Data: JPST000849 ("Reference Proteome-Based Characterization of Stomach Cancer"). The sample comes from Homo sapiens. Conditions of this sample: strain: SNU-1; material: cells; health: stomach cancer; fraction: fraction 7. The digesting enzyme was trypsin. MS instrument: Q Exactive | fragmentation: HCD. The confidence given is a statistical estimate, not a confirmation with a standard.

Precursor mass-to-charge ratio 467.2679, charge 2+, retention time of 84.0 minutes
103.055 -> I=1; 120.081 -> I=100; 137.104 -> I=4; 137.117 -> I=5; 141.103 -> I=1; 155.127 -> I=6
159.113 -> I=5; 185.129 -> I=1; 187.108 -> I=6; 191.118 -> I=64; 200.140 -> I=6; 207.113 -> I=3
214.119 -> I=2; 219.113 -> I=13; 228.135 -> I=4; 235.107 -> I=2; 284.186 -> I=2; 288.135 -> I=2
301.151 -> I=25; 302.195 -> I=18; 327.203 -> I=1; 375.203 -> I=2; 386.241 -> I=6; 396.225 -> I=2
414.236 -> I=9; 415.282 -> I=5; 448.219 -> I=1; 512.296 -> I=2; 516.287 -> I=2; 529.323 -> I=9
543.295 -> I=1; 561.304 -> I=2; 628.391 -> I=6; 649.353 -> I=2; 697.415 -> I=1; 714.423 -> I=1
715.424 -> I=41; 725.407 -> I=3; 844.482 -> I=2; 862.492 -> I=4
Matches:
1) AFSVNIFK[Label:13C(6)15N(2)] | 99%
Modified residues: a heavy SILAC label on K8 | Formula: C39[13C]6H68N8[15N]2O11 | Mass error: +0.2 ppm | Explained intensity: 93% | Bond coverage: 7 of 7 | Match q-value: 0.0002 | Species: Homo sapiens | Observed mass: 932.521 Da
Annotation:
103.055 -> I=1 unknown; 120.081 -> I=100 imm(F); 137.104 -> I=4 unknown; 137.117 -> I=5 y1-H2O+; 141.103 -> I=1 unknown; 155.127 -> I=6 y1+
159.113 -> I=5 internal SV-CO; 185.129 -> I=1 unknown; 187.108 -> I=6 internal SV; 191.118 -> I=64 a2+; 200.140 -> I=6 internal NI-CO; 207.113 -> I=3 internal FS-CO
214.119 -> I=2 internal VN; 219.113 -> I=13 b2+; 228.135 -> I=4 internal NI; 235.107 -> I=2 internal FS; 284.186 -> I=2 y2-H2O+; 288.135 -> I=2 b3-H2O+
301.151 -> I=25 internal SVN; 302.195 -> I=18 y2+; 327.203 -> I=1 internal VNI; 375.203 -> I=2 internal NIF; 386.241 -> I=6 unknown; 396.225 -> I=2 unknown
414.236 -> I=9 internal SVNI; 415.282 -> I=5 y3+; 448.219 -> I=1 internal FSVN; 512.296 -> I=2 y4-NH3+; 516.287 -> I=2 unknown; 529.323 -> I=9 y4+
543.295 -> I=1 unknown; 561.304 -> I=2 unknown; 628.391 -> I=6 y5+; 649.353 -> I=2 unknown; 697.415 -> I=1 y6-H2O+; 714.423 -> I=1 unknown
715.424 -> I=41 y6+; 725.407 -> I=3 unknown; 844.482 -> I=2 y7-H2O+; 862.492 -> I=4 y7+